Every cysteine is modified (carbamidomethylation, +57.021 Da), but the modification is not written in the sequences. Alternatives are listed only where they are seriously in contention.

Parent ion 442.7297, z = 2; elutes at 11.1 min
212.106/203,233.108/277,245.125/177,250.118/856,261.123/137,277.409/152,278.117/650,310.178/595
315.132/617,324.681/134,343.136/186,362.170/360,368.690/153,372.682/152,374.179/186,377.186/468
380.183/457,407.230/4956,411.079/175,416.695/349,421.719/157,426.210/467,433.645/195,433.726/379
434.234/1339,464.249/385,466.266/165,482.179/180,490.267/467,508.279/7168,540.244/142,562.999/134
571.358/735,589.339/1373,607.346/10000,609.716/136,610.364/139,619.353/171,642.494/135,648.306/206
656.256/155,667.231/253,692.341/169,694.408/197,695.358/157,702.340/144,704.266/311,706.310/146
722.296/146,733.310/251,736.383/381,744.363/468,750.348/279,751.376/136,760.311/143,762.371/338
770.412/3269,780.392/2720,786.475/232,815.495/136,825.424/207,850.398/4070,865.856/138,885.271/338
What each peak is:
- 310.178: y2+
- 407.230: y3+
- 508.279: y4+
- 607.346: y5+
- 770.412: y6+
- 278.117: b2+
- 377.186: b3+
- 490.267: y4-H2O+
- 589.339: y5-H2O+
- 250.118: a2+
- 433.726: precursor-H2O++
- 261.123: PY internal
- 362.170: TPY internal
Leading candidate: NYVTPYK - 0.99
Elemental formula: C42H61N9O12
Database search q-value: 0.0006
Neutral mass: 883.445 Da
Order not shown by the fragments: Y6-K7

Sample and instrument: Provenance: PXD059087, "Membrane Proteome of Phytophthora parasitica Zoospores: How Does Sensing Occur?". The sample originates from Phytophthora nicotianae. Sample details: material: zoospore cell body membrane fraction; time: zoospore stage; medium: V8 liquid medium, then 2% water agar for 7 days, zoospores released in water; extract: membrane-enriched (Mem-PER), SDS-PAGE gel band in-gel tryptic digest. Protein cleavage by trypsin. Measurements were performed with timsTOF Pro as the instrument.